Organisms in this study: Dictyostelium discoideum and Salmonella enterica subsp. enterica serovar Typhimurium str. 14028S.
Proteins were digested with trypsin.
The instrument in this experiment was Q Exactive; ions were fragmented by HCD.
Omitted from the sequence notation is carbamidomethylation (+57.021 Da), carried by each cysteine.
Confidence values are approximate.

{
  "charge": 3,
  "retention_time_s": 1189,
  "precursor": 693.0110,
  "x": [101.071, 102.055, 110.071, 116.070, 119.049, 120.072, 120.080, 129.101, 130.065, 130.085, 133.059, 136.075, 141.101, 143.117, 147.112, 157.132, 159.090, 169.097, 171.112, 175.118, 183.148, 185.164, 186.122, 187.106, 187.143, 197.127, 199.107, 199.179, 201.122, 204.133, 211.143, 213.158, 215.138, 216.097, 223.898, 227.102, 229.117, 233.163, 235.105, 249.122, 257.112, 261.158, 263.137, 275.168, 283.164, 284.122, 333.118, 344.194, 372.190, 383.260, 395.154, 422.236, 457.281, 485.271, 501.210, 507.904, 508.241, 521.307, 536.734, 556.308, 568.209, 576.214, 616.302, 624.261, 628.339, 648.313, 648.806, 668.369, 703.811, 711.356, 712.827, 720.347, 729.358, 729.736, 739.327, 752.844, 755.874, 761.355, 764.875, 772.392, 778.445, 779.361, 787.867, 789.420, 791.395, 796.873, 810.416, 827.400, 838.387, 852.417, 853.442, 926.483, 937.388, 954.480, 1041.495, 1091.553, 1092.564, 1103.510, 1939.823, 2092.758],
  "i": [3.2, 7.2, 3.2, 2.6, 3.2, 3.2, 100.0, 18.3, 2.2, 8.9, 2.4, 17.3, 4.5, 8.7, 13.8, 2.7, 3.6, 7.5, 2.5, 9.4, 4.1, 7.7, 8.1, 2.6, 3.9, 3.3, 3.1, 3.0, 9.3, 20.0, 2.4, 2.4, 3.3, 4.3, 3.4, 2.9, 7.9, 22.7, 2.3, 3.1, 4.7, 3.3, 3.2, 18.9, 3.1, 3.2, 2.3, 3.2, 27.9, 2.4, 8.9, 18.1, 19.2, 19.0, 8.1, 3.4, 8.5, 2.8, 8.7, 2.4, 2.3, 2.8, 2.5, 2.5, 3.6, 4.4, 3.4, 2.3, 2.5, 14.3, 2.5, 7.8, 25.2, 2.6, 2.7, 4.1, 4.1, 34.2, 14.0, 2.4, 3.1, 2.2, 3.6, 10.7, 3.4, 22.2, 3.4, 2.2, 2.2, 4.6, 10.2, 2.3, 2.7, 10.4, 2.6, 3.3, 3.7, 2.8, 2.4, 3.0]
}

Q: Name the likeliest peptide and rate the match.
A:
* (pyro)-QLFIAPEGM(ox)HTGQFVFAGK, 99%

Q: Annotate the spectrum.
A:
120.080: imm. F
761.355: y14++
372.190: b3
729.358: y14-CH4SO++
796.873: y15++
204.133: y2
485.271: b4
275.168: y3
129.101: y1-H2O
422.236: y4
764.875: y15-CH4SO++
147.112: y1
853.442: y8
130.085: y1-NH3
186.122: y2-H2O
169.097: internal AP
102.055: imm. E
141.101: internal AP-CO
648.313: y12++
752.844: y14-NH3++
1092.564: y10 M+1
787.867: y15-H2O++
197.127: a2
1091.553: y10
261.158: y5++
101.071: imm. Q
284.122: internal PEG
344.194: a3
110.071: imm. H
199.107: internal PE-CO
227.102: internal PE
521.307: y5
187.106: y2-NH3
712.827: y13++
556.308: b5
668.369: y6

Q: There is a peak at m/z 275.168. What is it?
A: The peak at m/z 275.168 belongs to y3, i.e. the last 3 residues (AGK), charge 1+.

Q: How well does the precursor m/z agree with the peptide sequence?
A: Calculation gives m/z 693.0119, hence an error of -1.3 ppm.